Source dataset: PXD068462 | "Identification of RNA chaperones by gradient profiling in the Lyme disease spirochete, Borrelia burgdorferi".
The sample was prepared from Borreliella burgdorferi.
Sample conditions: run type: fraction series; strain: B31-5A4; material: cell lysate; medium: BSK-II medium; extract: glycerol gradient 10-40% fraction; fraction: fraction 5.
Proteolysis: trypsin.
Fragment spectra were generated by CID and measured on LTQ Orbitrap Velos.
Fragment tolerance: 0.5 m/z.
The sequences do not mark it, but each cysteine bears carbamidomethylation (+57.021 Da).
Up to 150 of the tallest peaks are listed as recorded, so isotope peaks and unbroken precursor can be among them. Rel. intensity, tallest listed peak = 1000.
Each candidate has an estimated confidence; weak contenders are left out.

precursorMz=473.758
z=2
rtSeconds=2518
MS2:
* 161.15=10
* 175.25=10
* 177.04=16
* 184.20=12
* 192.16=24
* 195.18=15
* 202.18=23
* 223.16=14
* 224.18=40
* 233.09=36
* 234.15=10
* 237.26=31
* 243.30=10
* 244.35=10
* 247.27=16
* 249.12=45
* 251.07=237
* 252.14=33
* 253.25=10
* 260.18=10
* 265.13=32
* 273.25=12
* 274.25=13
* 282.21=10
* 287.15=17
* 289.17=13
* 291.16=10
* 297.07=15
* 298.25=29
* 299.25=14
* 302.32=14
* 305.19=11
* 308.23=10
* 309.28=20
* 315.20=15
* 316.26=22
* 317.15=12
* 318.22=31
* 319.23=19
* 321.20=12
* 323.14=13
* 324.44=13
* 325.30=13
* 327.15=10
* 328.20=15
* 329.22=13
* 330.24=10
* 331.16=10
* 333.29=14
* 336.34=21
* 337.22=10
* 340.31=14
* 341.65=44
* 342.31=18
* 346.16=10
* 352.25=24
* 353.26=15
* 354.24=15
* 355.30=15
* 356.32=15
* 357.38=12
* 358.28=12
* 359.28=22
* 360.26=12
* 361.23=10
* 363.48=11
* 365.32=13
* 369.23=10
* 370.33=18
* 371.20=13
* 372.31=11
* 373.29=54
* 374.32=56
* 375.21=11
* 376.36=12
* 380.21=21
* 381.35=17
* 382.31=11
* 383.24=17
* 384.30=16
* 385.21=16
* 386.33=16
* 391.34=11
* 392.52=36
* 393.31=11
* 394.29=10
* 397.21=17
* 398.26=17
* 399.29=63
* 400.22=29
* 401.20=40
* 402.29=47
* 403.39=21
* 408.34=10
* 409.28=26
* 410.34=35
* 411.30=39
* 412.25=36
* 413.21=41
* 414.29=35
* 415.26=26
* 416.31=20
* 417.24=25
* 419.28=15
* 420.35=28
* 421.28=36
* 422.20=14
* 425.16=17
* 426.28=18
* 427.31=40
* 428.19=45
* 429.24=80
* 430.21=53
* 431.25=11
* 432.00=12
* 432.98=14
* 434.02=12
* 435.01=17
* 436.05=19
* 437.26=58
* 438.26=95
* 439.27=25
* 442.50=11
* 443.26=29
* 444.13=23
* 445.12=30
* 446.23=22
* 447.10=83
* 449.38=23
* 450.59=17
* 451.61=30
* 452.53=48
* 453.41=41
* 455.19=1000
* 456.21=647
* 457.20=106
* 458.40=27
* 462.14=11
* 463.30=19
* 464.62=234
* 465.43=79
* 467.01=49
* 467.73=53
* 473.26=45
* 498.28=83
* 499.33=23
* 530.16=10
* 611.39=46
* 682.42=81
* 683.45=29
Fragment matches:
ion	m/z
y3	399.29
y4	498.28
y5	611.39
y6	682.42
b2	265.13
b4	449.38
b3-H2O	318.22
prec-H2O++	464.62
y4 13C	499.33
y6 13C	683.45
Peptide: YTAIVSHR (70%)